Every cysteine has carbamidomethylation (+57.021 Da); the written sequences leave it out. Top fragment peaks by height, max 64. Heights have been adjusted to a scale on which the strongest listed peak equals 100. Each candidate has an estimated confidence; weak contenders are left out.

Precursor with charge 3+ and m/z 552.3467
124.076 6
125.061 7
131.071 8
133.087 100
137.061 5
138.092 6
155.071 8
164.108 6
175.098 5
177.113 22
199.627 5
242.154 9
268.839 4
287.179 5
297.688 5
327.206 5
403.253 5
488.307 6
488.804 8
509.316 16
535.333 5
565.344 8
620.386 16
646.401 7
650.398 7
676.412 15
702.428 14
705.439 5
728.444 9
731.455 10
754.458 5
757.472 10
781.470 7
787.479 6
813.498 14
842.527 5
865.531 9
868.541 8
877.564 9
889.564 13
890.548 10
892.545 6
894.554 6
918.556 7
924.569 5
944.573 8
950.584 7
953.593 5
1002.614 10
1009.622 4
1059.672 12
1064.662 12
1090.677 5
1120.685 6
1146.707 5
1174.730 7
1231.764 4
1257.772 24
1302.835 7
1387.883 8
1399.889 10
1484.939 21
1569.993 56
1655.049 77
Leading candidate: AVVGEKILSGVIRSVK
Match probability: 60%
Precursor neutral mass: 1654.018 Da
Fragment matches: 1484.94: y14, 705.44: b14++, 327.21: b4

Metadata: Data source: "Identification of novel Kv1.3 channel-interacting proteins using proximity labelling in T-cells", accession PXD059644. Organism: Homo sapiens. Conditions of this sample: strain: Jurkat clone E6-1; material: cells; medium: RPMI-1640 with 10% FBS. Digested with trypsin. MS used: Q Exactive. Fragments with a clear isotope pattern were recalculated as singly charged ions.